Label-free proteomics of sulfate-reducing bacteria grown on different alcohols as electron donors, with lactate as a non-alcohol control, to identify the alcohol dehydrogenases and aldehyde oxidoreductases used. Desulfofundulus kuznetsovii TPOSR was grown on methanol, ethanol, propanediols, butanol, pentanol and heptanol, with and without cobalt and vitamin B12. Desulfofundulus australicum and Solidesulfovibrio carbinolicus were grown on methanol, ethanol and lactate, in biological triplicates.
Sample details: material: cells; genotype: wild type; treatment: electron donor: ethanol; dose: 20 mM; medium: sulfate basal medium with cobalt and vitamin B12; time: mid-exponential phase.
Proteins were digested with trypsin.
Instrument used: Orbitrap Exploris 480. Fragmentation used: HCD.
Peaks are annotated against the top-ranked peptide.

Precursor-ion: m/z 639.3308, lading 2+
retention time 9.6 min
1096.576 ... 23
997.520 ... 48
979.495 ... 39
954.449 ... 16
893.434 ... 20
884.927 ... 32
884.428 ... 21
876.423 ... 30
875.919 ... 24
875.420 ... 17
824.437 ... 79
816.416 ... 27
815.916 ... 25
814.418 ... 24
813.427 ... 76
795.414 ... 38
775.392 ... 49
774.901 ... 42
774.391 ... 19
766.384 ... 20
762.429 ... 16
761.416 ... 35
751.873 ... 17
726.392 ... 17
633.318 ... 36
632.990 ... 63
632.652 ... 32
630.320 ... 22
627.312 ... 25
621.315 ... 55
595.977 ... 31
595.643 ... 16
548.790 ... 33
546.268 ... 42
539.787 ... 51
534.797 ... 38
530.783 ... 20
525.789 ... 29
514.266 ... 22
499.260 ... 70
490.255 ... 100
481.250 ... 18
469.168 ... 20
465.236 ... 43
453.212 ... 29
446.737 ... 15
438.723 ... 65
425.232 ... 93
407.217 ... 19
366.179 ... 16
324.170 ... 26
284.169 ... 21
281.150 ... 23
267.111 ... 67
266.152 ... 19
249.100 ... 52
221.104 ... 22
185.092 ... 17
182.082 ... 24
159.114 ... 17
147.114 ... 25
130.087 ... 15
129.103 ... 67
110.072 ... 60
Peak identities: 182.082: y1 +Y; 281.150: y2 +V; 465.236: y4 +PS; 726.392: b7; 813.427: b8 +S; 407.217: b8(2+); 997.520: b10 +PS; 499.260: b10(2+); 1096.576: b11 +V; 548.790: b11(2+); 795.414: b8-H2O; 446.737: b9-H2O(2+); 979.495: b10-H2O; 490.255: b10-H2O(2+); 539.787: b11-H2O(2+); 630.320: parent-H2O(2+)
Call: RKPDAGTSPSVY
Assignment confidence: 50%
Precursor neutral mass: 1276.647 Da